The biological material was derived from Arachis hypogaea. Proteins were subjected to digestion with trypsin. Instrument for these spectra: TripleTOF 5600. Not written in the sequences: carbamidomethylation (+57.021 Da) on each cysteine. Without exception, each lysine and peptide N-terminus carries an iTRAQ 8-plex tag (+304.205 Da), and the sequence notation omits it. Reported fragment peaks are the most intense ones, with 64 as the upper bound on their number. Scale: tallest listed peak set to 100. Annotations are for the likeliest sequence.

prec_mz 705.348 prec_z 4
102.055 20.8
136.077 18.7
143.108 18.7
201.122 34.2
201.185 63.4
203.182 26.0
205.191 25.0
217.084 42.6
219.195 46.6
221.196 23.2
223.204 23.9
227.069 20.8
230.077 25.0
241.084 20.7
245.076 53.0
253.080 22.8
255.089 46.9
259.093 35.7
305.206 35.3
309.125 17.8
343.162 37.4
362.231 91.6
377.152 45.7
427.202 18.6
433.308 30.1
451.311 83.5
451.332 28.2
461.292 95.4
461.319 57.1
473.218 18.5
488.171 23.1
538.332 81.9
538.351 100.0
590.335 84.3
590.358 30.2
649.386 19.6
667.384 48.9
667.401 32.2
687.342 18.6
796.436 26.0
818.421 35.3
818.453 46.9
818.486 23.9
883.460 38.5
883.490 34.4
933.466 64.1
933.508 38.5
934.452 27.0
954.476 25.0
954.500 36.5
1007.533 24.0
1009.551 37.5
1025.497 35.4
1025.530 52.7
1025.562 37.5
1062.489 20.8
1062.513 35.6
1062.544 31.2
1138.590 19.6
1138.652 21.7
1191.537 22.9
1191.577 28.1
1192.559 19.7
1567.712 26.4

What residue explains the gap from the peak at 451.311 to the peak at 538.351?
For a gap of 87.040, the match is serine (S), with residue mass 87.032.

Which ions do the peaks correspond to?
  451.311 y1 +K
  538.351 y2 +S
  667.401 y3 +E
  796.436 y4 +E
  883.460 y5 +S
  954.500 y6 +A
  1025.530 y7 +A
  362.231 b1 +G
  461.292 b2 +V
  590.335 b3 +E
  818.453 b5 +DI
  933.466 b6 +D
  1062.513 b7 +E
  1191.577 b8 +E
  1567.712 b11 +FND
  649.386 y3-H2O
  1007.533 y7-H2O
  934.452 y14-H2O^2
  433.308 a2
  343.162 internal NDL
  102.055 E immonium

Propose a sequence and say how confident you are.
GVEDIDEEFNDLIAASEESK
Assignment confidence: 99%

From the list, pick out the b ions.
b1, b2, b3, b5, b6, b7, b8 and b11.

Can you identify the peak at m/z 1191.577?
Ion b8 is the peak at m/z 1191.577: the first 8 residues (GVEDIDEE), charge 1+.